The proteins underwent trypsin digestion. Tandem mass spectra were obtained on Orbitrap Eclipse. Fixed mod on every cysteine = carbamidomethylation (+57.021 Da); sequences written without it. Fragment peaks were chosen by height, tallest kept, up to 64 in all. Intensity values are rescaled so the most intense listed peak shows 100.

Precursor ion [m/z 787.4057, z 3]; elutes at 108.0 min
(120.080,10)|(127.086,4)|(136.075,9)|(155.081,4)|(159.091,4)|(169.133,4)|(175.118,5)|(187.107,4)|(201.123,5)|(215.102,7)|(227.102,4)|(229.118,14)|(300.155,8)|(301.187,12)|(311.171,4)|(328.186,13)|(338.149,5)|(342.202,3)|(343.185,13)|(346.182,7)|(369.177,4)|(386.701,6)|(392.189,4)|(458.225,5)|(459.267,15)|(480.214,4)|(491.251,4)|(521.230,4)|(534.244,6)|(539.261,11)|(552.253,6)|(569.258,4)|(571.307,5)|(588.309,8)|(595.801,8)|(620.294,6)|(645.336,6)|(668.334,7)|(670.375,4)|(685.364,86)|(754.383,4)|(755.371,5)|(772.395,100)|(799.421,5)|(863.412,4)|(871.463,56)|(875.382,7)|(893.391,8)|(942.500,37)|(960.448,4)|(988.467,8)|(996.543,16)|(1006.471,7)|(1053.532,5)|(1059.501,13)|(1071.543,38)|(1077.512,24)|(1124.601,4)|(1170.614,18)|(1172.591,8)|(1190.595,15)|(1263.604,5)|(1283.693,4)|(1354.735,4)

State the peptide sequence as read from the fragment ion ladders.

The precursor has m/z 787.4057 and charge 3+, which gives a neutral mass of 2359.195 Da.

y ions: C-terminus first, starting mass water plus a proton (19.018):
y1 175.118: +156.100 = R
y3 346.182: +171.064 = a gap (could be G + N, in either order)
y4 459.267: +113.085 = L/I
y5 588.309: +129.042 = E
y6 685.364: +97.055 = P
y7 772.395: +87.031 = S
y8 871.463: +99.068 = V
y9 942.500: +71.037 = A
y10 1071.543: +129.043 = E
y11 1170.614: +99.071 = V
y12 1283.693: +113.079 = L/I
y13 1354.735: +71.042 = A
MH+ exceeds the last y ion by 1005.47, corresponding to unidentified residues

b-ion series, N-terminus onward, starting at 1.007 (a proton):
b2 215.102: +214.095 = a gap (could be D + V, in either order)
b3 328.186: +113.084 = L/I
b4 491.251: +163.065 = Y
b5 620.294: +129.043 = E
b 893.391: +273.097 = a gap (could be C(+57.02) + L/I, or S + W, in either order)
b 1006.471: +113.080 = L/I
b 1077.512: +71.041 = A
b 1190.595: +113.083 = L/I

Result: [214.095]LYE[273.097]LALVEAVSPEL[171.064]R, incomplete where a mass is shown. L stands for leucine or isoleucine, which have the same mass.

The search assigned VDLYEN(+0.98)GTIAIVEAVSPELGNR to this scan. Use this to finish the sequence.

214.095 Da is VD, whose residues add up to 214.095.
273.097 Da is N(+0.98)GT, whose residues add up to 273.096.
171.064 Da is GN, whose residues add up to 171.064.
The whole peptide comes to 2359.191 Da, against 2359.195 measured.

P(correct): 95%
Peak annotations: 175.12 [y1], 346.18 [y3], 459.27 [y4], 588.31 [y5], 685.36 [y6], 343.19 [y6++], 772.40 [y7], 386.70 [y7++], 871.46 [y8], 942.50 [y9], 1071.54 [y10], 1170.61 [y11], 1283.69 [y12], 1354.74 [y13], 215.10 [b2], 328.19 [b3], 491.25 [b4], 620.29 [b5], 893.39 [b8], 1006.47 [b9], 1077.51 [b10], 1190.60 [b11], 668.33 [y6-NH3], 754.38 [y7-H2O], 755.37 [y7-NH3], 1053.53 [y10-H2O], 875.38 [b8-H2O], 988.47 [b9-H2O], 1059.50 [b10-H2O], 1172.59 [b11-H2O], 187.11 [a2], 201.12 [int(DL-CO)], 227.10 [int(PE)], 229.12 [int(DL)], 300.16 [int(VEA)], 342.20 [int(IVE)], 136.08 [imm. Y]